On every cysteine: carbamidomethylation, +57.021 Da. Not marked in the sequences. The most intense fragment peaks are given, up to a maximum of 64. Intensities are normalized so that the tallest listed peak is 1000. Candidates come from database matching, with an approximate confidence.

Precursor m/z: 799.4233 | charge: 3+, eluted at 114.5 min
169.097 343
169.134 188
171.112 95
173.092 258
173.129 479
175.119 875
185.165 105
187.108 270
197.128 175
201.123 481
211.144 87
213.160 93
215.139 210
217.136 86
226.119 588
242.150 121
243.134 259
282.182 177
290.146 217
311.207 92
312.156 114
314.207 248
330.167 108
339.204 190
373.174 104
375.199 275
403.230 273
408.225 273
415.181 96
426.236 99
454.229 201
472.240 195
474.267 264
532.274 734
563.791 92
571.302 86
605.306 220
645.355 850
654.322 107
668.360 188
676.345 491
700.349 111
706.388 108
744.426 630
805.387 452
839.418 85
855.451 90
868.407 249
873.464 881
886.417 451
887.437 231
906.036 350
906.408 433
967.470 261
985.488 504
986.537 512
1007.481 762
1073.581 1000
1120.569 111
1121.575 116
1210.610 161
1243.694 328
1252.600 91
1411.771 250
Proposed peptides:
* VSLGDVEADVPAGLSLEVLELDR 0.99
PTMs: none | Monoisotopic mass: 2395.2482 Da | Precursor error: -0.1 ppm | Explained intensity: 73% | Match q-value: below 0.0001 | Taxon: Myxococcus xanthus | Residues the ladder does not order: V1-S2, L3-D5, A8-D9, P11-A12
Peak annotations:
169.097 343 [b2-H2O]
169.134 188 [internal VP-CO]
171.112 95 [internal LG]
173.092 258 [?]
173.129 479 [internal SL-CO]
175.119 875 [y1]
185.165 105 [internal VL-CO]
187.108 270 [b2]
197.128 175 [internal VP]
201.123 481 [internal SL]
211.144 87 [?]
213.160 93 [internal VL]
215.139 210 [internal LE-CO]
217.136 86 [?]
226.119 588 [internal PAG]
242.150 121 [internal AGL]
243.134 259 [internal LE]
282.182 177 [b3-H2O]
290.146 217 [y2]
311.207 92 [?]
312.156 114 [internal DVP]
314.207 248 [internal LSL]
330.167 108 [internal SLE]
339.204 190 [b4-H2O]
373.174 104 [internal SLGD]
375.199 275 [?]
403.230 273 [y3]
408.225 273 [?]
415.181 96 [internal DVEA]
426.236 99 [internal PAGLS]
454.229 201 [b5-H2O]
472.240 195 [b5]
474.267 264 [?]
532.274 734 [y4]
563.791 92 [?]
571.302 86 [b6]
605.306 220 [?]
645.355 850 [y5]
654.322 107 [?]
668.360 188 [?]
676.345 491 [?]
700.349 111 [b7]
706.388 108 [y13^2+]
744.426 630 [y6]
805.387 452 [?]
839.418 85 [?]
855.451 90 [y7-H2O]
868.407 249 [b9-H2O]
873.464 881 [y7]
886.417 451 [b9]
887.437 231 [?]
906.036 350 [?]
906.408 433 [?]
967.470 261 [b10-H2O]
985.488 504 [b10]
986.537 512 [y8]
1007.481 762 [?]
1073.581 1000 [y9]
1120.569 111 [?]
1121.575 116 [?]
1210.610 161 [b13]
1243.694 328 [y11]
1252.600 91 [?]
1411.771 250 [y13]

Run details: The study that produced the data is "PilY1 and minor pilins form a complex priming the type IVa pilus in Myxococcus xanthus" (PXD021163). The sample analysed here came from Myxococcus xanthus DK 1622. Recorded for this sample: strain: DK1622 derivative. For digestion, trypsin was used. The measurements were made on Q Exactive.